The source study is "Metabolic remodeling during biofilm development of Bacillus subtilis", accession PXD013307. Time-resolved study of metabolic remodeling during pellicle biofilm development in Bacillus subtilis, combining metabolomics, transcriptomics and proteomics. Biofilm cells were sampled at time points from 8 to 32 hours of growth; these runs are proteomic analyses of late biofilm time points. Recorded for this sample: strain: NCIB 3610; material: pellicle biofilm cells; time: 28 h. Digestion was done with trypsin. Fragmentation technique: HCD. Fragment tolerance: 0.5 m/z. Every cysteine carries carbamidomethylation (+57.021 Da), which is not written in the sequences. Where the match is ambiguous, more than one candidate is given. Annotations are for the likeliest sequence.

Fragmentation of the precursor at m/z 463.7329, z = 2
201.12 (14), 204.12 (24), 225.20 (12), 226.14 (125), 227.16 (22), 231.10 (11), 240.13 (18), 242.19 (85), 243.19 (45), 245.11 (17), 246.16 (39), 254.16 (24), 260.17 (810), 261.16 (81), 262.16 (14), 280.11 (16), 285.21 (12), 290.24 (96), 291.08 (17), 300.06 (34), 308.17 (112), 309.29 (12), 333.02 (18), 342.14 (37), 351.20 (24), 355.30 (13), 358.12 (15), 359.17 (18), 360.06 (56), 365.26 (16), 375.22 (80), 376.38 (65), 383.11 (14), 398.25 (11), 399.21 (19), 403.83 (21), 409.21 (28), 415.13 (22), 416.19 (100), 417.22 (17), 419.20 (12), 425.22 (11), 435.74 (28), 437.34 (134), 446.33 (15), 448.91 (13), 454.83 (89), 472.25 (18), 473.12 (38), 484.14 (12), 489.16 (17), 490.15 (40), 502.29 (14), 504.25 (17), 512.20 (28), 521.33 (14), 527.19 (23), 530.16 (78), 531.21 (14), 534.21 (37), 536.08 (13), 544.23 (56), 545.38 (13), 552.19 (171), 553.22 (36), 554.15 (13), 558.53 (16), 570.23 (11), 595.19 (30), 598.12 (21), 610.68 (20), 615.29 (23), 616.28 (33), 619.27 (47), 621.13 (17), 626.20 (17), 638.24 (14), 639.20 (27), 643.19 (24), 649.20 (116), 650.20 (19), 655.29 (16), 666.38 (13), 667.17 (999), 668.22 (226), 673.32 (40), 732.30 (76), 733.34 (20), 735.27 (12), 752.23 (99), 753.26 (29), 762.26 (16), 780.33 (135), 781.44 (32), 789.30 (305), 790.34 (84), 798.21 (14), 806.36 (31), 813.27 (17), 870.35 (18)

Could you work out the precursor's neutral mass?
925.451 Da, found by subtracting 1.00728 from the m/z and multiplying the difference by 2.

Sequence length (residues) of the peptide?
Peptide length = 8 residues.

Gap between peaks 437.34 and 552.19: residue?
The step is 114.85; aspartate (D) has residue mass 115.03 and matches it.

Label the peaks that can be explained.
260.17  y2 +IK
375.22  y3 +D
490.15  y4 +D
619.27  y5 +E
732.30  y6 +L
789.30  y7 +G
308.17  b3 +HGL
437.34  b4 +E
552.19  b5 +D
667.17  b6 +D
780.33  b7 +I
242.19  y2-18
473.12  y4-17
290.24  b3-18
534.21  b5-18
649.20  b6-18
409.21  a4
454.83  prec-18^2+
553.22  b5 M+1
650.20  b6-18 M+1
668.22  b6 M+1
733.34  y6 M+1
781.44  b7 M+1
790.34  y7 M+1

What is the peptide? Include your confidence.
HGLEDDIK
Match probability: 0.99
Could also be: n/a

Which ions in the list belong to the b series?
b3, b4, b5, b6 and b7.

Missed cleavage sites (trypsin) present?
Count: 0.

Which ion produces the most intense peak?
The ion b6 gives the peak at m/z 667.17; it corresponds to the first 6 residues (HGLEDD), charge 1+.

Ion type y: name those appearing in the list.
y2, y3, y4, y5, y6 and y7.